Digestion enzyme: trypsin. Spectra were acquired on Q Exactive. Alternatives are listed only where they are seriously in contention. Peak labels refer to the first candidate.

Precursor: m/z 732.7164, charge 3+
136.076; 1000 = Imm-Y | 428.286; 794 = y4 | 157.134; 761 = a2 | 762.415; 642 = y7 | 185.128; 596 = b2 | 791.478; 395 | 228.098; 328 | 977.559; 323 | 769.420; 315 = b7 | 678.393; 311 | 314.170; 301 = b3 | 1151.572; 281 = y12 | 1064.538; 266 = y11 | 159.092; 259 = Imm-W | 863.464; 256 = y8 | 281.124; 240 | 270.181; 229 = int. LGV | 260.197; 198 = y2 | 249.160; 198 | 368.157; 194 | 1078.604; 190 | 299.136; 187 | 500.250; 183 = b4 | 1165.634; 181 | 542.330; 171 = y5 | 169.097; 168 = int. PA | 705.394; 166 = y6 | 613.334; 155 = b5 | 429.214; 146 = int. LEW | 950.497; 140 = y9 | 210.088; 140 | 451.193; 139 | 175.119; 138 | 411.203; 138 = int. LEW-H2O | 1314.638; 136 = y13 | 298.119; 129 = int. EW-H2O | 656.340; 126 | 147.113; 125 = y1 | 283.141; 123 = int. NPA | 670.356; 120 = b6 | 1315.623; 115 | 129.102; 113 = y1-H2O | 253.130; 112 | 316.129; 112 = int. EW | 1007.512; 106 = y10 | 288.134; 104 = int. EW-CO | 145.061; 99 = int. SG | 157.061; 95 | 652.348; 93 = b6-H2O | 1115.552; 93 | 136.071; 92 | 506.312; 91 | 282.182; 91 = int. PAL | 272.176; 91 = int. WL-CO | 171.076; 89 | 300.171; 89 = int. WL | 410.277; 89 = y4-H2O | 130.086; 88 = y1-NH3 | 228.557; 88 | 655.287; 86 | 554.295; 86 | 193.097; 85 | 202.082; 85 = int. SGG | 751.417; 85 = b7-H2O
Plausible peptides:
  ALEWLGVIYSGGSTGYNPALK 0.99
Formula: C102H154N24O30
Calculated monoisotopic mass: 2195.1263 Da
Error: +0.5 ppm